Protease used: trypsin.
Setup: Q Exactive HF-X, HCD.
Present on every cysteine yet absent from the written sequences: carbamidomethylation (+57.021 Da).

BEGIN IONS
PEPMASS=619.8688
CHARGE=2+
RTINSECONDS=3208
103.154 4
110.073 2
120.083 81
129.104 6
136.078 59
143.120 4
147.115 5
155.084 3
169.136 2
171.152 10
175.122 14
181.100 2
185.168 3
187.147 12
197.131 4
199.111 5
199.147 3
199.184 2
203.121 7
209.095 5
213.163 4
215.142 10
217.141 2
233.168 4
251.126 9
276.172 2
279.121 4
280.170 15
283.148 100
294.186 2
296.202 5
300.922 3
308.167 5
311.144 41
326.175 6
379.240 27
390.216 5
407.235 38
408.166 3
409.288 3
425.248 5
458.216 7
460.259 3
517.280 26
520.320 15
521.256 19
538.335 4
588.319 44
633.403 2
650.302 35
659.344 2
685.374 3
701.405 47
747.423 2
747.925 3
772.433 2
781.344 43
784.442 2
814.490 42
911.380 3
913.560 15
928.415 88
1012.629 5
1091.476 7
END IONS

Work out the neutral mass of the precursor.
1237.723 Da, found by subtracting 1.00728 from the m/z and multiplying the difference by 2.

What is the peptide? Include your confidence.
EPVVLLAGGLDR
Match probability: 0.99

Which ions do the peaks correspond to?
175.122 = y1+, 460.259 = y4+, 517.280 = y5+, 588.319 = y6+, 701.405 = y7+, 814.490 = y8+, 913.560 = y9+, 1012.629 = y10+, 326.175 = b3+, 425.248 = b4+, 538.335 = b5+, 209.095 = b2-H2O+, 308.167 = b3-H2O+, 407.235 = b4-H2O+, 520.320 = b5-H2O+, 633.403 = b6-H2O+, 199.111 = a2+, 296.202 = internal-PVV, 409.288 = internal-PVVL
Probable co-eluting peptide: FYFMEMNTR (2+), giving 276.172 = y2+, 311.144 = b2+, 390.216 = y3+, 458.216 = b3+, 521.256 = y4+, 650.302 = y5+, 781.344 = y6+, 928.415 = y7+, 1091.476 = y8+